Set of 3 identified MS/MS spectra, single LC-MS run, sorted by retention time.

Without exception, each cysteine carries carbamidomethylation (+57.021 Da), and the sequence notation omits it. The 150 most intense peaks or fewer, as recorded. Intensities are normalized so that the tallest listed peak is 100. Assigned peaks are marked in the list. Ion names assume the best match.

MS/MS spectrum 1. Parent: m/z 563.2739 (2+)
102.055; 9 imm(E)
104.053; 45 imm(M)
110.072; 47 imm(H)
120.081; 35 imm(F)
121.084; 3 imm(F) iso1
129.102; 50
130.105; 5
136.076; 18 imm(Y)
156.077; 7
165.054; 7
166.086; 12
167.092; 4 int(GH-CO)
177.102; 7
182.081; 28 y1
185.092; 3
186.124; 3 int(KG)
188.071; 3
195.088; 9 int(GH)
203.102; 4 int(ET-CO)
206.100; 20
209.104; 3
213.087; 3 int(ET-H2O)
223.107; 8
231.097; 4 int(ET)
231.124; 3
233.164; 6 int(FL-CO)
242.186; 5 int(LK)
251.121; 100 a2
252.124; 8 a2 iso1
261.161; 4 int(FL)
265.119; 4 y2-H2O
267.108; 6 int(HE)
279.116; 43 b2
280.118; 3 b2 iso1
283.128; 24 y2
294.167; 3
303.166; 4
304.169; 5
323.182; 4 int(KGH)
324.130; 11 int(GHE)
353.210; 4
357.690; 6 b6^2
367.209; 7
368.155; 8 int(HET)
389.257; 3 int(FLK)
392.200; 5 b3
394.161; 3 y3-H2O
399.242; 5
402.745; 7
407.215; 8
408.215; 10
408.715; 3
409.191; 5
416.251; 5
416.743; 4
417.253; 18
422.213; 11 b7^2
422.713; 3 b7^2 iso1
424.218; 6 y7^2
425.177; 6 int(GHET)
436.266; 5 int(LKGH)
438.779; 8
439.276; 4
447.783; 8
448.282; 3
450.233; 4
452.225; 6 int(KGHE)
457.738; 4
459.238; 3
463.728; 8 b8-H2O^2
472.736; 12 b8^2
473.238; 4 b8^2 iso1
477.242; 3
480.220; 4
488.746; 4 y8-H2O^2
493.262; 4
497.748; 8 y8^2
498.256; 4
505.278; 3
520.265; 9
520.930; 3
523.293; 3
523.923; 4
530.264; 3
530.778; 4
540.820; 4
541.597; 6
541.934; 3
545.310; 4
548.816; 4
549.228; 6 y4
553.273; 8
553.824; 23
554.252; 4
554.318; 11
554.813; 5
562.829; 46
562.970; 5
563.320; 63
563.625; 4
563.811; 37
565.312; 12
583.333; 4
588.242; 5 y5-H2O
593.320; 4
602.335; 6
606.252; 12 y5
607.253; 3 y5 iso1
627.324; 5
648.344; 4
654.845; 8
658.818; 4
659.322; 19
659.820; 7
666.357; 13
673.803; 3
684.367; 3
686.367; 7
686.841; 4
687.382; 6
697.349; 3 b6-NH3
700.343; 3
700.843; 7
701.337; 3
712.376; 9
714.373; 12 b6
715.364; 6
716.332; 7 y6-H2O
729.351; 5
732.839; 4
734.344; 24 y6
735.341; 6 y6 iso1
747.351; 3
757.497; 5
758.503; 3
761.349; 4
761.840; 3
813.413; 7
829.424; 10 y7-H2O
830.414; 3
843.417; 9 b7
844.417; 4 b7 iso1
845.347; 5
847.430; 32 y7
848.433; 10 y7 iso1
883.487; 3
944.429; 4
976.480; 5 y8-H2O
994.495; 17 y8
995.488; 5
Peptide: MFLKGHETY
Estimated confidence: 0.99
Modifications: none; Monoisotopic mass: 1124.5325 Da; Neutral mass: 1124.533 Da

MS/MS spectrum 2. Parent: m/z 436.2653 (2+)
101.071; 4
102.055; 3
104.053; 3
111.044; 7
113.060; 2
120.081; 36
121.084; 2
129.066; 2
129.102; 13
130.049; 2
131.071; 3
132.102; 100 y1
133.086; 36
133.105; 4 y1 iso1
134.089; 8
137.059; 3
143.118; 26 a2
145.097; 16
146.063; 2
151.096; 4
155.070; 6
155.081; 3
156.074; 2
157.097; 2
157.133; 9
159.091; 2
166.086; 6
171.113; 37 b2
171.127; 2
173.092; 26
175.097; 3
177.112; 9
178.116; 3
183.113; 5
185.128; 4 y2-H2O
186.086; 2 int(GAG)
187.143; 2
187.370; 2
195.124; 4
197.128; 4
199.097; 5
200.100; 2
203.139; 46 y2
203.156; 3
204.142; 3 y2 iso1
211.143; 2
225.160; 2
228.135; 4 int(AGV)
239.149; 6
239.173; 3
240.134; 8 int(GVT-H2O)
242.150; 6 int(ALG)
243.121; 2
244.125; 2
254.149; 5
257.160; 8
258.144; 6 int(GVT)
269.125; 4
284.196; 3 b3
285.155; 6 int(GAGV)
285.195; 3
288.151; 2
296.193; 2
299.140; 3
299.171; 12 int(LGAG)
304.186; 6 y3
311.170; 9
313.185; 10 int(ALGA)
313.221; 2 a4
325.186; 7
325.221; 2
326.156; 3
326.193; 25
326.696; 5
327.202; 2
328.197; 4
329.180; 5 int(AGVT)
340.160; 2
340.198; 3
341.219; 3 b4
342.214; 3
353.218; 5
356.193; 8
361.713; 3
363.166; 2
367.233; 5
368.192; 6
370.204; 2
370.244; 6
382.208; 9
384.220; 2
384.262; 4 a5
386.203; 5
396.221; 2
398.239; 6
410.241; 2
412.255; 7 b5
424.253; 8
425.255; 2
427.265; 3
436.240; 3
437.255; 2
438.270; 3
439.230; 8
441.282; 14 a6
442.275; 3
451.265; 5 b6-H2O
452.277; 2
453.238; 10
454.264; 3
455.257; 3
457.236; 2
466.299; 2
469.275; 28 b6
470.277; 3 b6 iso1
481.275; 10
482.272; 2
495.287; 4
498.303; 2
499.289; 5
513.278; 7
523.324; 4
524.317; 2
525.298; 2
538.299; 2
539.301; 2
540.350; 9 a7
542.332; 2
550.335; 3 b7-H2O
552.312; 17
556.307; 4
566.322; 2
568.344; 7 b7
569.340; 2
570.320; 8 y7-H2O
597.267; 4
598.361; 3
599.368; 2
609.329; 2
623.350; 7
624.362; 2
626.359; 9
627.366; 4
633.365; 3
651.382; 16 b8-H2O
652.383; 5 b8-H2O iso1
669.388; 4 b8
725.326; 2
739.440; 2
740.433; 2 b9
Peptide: VALGAGVTAL
Estimated confidence: 0.99
Modifications: none; Monoisotopic mass: 870.5175 Da; Protein: Mitochondrial carrier homolog 1 (MTCH1, Q9NZJ7); Taxon: Homo sapiens; Neutral mass: 870.516 Da

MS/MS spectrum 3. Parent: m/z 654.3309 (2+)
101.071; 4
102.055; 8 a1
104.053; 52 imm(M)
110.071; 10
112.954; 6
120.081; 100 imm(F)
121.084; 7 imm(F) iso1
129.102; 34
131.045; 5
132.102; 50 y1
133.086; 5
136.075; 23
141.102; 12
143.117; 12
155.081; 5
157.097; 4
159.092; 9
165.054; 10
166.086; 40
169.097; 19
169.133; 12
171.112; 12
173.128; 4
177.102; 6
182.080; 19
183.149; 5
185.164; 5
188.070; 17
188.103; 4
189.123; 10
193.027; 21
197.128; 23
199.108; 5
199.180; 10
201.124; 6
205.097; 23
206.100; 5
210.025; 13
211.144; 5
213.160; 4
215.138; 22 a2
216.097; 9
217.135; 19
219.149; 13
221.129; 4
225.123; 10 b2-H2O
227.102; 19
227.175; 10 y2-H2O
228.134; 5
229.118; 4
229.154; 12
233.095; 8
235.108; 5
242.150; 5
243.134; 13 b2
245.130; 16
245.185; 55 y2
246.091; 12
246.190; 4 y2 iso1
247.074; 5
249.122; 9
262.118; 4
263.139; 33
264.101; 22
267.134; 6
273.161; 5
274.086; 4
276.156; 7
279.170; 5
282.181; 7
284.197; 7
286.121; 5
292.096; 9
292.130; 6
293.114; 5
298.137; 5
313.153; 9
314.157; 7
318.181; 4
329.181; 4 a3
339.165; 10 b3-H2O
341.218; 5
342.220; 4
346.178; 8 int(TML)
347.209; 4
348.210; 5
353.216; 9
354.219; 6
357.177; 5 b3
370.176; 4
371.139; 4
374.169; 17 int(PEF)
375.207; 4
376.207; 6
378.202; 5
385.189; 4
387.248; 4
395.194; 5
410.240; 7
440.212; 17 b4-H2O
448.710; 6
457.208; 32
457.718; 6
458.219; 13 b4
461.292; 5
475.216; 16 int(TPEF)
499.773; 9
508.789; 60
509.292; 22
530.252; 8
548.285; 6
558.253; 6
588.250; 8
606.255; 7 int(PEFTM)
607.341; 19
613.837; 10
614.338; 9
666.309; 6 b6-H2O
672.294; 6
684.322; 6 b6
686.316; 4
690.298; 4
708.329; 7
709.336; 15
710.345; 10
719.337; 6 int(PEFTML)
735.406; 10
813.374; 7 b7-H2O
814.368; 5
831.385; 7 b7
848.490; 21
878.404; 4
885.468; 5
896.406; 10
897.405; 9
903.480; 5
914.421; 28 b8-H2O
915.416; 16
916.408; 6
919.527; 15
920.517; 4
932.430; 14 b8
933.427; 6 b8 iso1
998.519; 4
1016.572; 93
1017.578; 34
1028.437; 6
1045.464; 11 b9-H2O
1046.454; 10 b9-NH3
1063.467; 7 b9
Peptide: ELNTPEFTMLL
Estimated confidence: 0.99
Modifications: none; Monoisotopic mass: 1306.6479 Da; Neutral mass: 1306.647 Da

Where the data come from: Sample origin: Homo sapiens. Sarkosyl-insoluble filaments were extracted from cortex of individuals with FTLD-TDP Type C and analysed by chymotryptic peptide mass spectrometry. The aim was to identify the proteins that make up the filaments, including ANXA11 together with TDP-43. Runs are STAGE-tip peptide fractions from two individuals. The sample: material: prefrontal cortex, sarkosyl-insoluble filament extract; clinical group: FTLD-TDP type C; extract: sarkosyl-insoluble, chymotrypsin digest; fraction: 4. Digested with chymotrypsin. The instrument in this experiment was Q Exactive Plus; ions were fragmented by HCD.